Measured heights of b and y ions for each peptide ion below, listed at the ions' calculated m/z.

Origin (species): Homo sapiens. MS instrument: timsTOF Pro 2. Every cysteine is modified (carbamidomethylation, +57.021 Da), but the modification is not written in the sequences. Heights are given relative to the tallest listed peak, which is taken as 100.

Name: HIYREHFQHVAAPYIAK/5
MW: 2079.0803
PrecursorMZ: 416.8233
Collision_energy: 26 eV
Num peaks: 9
218.150 87 y_2
418.712 100 b_6++
492.246 77 b_7++
556.275 66 b_8++
624.805 96 b_9++
674.339 68 b_10++
836.416 59 b_6
983.485 22 b_7
1111.543 54 b_8

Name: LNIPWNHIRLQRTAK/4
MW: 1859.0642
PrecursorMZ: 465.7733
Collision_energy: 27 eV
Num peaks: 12
228.134 18 b_2
319.198 20 y_3
436.775 18 y_7++
493.317 26 y_8++
561.846 12 y_9++
618.868 17 y_10++
624.350 7 b_5
711.907 100 y_11++
716.441 7 y_6
760.434 75 y_12++
816.976 16 y_13++
1122.685 20 y_9

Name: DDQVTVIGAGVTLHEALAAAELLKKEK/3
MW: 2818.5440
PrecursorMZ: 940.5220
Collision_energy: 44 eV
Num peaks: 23
359.120 100 b_3
404.250 38 y_3
458.188 77 b_4
479.800 10 y_8++
559.236 43 b_5
645.429 25 y_5
658.304 14 b_6
771.388 60 b_7
775.949 23 y_14++
828.410 35 b_8
883.015 40 y_16++
899.447 34 b_9
931.486 51 b_19++
932.549 40 y_17++
961.060 21 y_18++
1025.089 48 y_20++
1055.537 30 b_11
1081.631 61 y_21++
1100.667 33 y_10
1131.165 38 y_22++
1181.689 36 y_23++
1231.223 55 y_24++
1284.789 23 y_12